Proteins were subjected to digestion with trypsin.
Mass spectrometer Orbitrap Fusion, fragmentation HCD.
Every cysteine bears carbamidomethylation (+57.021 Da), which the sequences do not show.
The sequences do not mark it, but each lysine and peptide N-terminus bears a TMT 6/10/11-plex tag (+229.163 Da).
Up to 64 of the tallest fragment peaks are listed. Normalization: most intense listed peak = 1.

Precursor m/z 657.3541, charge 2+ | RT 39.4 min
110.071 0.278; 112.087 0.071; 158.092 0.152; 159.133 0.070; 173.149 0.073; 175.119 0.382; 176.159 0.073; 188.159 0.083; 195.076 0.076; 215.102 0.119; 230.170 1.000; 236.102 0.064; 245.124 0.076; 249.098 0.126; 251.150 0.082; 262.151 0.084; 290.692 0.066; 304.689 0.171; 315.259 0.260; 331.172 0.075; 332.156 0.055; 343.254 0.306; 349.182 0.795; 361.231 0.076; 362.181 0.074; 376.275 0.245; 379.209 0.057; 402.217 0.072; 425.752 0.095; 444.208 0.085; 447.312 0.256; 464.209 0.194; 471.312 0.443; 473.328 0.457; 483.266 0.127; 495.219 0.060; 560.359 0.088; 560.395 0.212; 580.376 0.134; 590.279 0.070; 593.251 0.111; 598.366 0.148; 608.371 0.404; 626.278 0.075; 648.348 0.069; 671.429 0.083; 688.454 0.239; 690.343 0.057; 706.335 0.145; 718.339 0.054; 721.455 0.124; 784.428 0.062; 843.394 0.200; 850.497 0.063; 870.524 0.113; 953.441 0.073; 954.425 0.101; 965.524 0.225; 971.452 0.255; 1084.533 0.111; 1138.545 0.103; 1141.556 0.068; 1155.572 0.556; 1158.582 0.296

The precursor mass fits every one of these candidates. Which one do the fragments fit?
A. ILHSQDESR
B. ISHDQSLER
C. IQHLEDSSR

C = IQHLEDSSR. The b and y ions that match come to 4 for A, 3 for B and 17 for C.

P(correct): 99%
Annotated peaks: y1 = 175.119, y2 = 262.151, y3 = 349.182, y4 = 464.209, y5 = 593.251, y6 = 706.335, y7 = 843.394, y8 = 971.452, b1 = 343.254, b2 = 471.312, b3 = 608.371, b4 = 721.455, b4^2+ = 361.231, b5 = 850.497, b5^2+ = 425.752, b6 = 965.524, b6^2+ = 483.266, y1-NH3 = 158.092, y2-NH3 = 245.124, y3-H2O = 331.172, y3-NH3 = 332.156, y8-H2O = 953.441, y8-NH3 = 954.425, a1 = 315.259, a3 = 580.376, prec-H2O^2+ = 648.348, internal HL = 251.150, internal QHL = 379.209, internal HLED = 495.219, imm. H = 110.071, imm. R-NH3 = 112.087, cleaved tag = 230.170